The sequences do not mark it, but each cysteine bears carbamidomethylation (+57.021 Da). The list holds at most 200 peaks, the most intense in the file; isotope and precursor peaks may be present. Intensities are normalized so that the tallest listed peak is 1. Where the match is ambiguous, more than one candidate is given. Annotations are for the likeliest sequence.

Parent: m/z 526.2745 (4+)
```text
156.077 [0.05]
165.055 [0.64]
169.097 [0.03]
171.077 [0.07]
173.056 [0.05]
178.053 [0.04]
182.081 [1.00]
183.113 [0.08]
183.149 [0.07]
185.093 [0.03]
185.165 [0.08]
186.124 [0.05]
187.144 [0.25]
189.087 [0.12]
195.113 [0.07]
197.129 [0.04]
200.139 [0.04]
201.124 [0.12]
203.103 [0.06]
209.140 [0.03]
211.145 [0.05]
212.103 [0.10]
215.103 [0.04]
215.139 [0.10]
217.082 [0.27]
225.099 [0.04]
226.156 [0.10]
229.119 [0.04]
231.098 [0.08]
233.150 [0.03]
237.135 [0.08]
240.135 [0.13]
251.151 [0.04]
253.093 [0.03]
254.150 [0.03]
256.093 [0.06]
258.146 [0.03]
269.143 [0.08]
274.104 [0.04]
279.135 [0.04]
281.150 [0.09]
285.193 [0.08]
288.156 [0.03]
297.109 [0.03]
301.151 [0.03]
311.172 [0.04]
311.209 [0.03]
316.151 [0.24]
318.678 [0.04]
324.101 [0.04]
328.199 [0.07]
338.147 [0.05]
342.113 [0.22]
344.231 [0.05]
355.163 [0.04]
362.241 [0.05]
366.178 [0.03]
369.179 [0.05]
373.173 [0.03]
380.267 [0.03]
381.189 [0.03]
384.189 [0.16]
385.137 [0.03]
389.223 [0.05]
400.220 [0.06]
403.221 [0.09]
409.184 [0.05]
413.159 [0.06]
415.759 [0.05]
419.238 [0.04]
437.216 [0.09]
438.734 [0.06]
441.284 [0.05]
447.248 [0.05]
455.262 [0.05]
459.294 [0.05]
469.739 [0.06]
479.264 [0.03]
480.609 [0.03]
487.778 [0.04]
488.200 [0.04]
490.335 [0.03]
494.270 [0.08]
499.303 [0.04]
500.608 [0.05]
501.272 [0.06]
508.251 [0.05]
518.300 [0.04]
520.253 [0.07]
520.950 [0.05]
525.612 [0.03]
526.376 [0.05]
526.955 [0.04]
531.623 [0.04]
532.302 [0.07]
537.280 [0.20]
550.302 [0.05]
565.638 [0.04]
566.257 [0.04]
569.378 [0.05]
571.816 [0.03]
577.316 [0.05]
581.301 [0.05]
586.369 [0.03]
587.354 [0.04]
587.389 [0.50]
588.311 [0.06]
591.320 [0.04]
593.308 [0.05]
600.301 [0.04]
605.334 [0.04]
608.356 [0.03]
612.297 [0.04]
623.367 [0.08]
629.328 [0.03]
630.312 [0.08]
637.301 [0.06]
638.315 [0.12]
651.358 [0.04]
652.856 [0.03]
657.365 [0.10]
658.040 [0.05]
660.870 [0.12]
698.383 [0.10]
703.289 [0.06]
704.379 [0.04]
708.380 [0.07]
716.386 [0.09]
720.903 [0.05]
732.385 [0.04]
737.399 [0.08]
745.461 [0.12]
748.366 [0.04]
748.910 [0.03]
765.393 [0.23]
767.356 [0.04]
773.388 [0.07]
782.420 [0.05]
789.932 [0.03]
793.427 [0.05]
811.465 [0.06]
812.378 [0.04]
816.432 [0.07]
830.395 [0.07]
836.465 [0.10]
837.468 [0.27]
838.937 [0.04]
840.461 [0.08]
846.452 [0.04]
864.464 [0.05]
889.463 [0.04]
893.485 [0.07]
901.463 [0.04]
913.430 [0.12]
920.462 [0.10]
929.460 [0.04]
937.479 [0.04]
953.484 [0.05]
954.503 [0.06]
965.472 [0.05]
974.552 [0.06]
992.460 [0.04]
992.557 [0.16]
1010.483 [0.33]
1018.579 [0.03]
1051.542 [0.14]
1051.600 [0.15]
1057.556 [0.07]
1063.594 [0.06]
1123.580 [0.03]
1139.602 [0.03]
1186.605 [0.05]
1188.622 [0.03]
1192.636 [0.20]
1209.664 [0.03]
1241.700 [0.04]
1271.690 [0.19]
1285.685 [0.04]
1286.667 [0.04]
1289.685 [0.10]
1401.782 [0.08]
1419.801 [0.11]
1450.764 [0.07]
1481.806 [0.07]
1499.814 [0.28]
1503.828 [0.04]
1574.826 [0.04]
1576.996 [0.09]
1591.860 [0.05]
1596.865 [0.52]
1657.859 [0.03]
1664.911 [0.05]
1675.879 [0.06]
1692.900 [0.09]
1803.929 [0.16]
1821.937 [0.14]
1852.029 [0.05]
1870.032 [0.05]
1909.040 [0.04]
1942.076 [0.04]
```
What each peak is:
  182.081 y(1)
  765.393 b(7)
  537.280 b(5)
  1192.636 b(11)
  992.557 b(9)
  1803.929 b(17)-H2O
  1051.542 prec²⁺
  1821.937 b(17)
  660.870 b(12)²⁺
  1419.801 b(13)
  437.216 int(AEHV)
  1692.900 b(16)
  281.150 y(2)
  285.193 int(KVG)
  1401.782 b(13)-H2O
  737.399 a(7)
  269.143 b(5)²⁺
  183.113 b(2)-NH3
  532.302 b(10)²⁺
  893.485 b(8)
  520.253 y(9)²⁺
  1675.879 b(16)-NH3
  588.311 b(11)-NH3²⁺
  400.220 b(4)
  974.552 b(9)-H2O
  1063.594 b(10)
  438.734 b(8)-NH3²⁺
  256.093 int(GDT-H2O)
  447.248 b(8)²⁺
  1664.911 a(16)
  409.184 int(AAEH)
  1591.860 b(15)
  338.147 int(AEH)
  487.778 b(9)-H2O²⁺
  274.104 int(GDT)
  318.678 b(6)²⁺
  748.366 b(7)-NH3
  1574.826 b(15)-NH3
  200.139 b(2)
  254.150 b(3)-NH3
  366.178 int(EHV)
  373.173 int(VGDT)
Possible identities:
1) KAAEHVEKVAEKVGDTEVY | firm, 99%
Modified residues: none
Formula: C92H148N24O32
Error: -0.1 ppm
Explained intensity: 27%
Bonds covered: 15 of 18
Protein: Probable mitochondrial import inner membrane translocase subunit tin-44 (tin-44, O02161)
Position in protein: 137-155
Cleavage: one end was not made by the enzyme
Order taken from the database: K1-A2, A3-E4, G14-D15

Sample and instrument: The sample derives from Caenorhabditis elegans. The sample: strain: syp-4::ha(ie29); gfp::cosa-1(meIs8); genotype: HA-tagged SYP-4, GFP-tagged COSA-1; material: meiotic nuclei from germline; time: young adult (48 hours after L1); medium: peptone-enriched nematode growth medium with E. coli OP50; treatment: bait: anti-HA antibody (SYP-4::HA); extract: anti-HA immunoprecipitation, in-gel digestion. Enzyme: chymotrypsin.